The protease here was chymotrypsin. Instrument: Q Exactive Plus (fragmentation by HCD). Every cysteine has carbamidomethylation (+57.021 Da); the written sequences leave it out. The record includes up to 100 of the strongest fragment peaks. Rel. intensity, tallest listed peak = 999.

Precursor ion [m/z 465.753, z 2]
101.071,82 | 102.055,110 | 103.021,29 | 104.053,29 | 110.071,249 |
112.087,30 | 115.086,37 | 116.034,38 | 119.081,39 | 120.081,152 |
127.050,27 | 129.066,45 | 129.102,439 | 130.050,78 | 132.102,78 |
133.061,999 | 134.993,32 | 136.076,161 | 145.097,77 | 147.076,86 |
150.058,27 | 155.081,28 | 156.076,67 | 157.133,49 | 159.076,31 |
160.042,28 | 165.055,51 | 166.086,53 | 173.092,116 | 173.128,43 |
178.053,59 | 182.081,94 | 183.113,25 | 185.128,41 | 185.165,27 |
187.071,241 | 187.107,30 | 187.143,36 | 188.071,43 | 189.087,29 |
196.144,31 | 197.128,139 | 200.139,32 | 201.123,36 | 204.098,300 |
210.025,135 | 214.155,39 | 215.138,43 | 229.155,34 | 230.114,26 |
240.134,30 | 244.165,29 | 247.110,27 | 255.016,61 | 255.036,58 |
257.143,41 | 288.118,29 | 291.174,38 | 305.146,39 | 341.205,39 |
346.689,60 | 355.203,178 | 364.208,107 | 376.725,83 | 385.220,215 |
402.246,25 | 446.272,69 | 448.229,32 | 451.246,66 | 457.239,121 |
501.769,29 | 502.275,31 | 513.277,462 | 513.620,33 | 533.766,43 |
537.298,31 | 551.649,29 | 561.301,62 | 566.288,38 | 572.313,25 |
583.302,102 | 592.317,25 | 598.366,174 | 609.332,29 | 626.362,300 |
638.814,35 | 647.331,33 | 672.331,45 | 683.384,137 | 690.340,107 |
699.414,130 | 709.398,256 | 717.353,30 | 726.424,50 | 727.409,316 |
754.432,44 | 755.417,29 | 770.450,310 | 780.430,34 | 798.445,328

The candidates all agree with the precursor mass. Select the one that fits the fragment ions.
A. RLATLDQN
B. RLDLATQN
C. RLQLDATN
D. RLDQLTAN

D; RLDQLTAN. Ion matches (b and y): 2 for A, 3 for B, 4 for C and 10 for D.

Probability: 99%
Annotation:
imm Q	101.071
imm R-NH3	112.087
y1-NH3	116.034
y1	133.061
internal-TA-CO	145.097
internal-TA-H2O	155.081
internal-TA	173.092
y2-NH3	187.071
internal-LT-CO	187.143
internal-LT-H2O	197.128
y2	204.098
internal-LT	215.138
b4²⁺	257.143
y3-NH3	288.118
y3	305.146
b6-H2O²⁺	355.203
b6²⁺	364.208
b3	385.220
p-NH3²⁺	457.239
b4	513.277
a5	598.366
b5-NH3	609.332
b5	626.362
a6	699.414
b6-H2O	709.398
b6	727.409
a7	770.450
b7-H2O	780.430
b7	798.445